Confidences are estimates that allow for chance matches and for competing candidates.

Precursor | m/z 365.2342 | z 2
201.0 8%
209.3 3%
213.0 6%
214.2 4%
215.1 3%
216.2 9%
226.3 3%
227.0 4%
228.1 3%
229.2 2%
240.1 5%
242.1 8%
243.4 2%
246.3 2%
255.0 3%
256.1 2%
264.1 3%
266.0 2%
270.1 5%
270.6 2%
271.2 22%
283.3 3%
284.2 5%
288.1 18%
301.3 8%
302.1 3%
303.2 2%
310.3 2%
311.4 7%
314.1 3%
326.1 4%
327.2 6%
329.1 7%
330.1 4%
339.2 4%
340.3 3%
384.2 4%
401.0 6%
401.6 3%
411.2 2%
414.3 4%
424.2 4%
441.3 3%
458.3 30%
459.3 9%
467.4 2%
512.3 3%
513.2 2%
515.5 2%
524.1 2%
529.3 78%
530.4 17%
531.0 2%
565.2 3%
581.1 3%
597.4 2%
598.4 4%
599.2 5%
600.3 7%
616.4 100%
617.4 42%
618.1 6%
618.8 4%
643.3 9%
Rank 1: LSAGLLR
ID confidence: 75%
Other contenders: LSAGILR 25%
Neutral mass: 728.454 Da
Labelled peaks, taking the likeliest candidate: 201.0 -> b2, 271.2 -> y2-NH3, 288.1 -> y2, 329.1 -> b4, 424.2 -> b5-H2O, 458.3 -> y4, 459.3 -> y4 13C, 529.3 -> y5, 530.4 -> y5 13C, 616.4 -> y6, 617.4 -> y6 13C

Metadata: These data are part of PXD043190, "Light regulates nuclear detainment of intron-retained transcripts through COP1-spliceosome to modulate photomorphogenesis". Species sampled: Arabidopsis thaliana. Conditions of this sample: genotype: DCS6 overexpression (YFP tag); treatment: immunoprecipitation bait DCS6 (YFP tag). Protein digestion was performed with trypsin. Mass spectrometer: Orbitrap Fusion. Fragmentation method: HCD. Fragment m/z values are accurate only to about 0.5.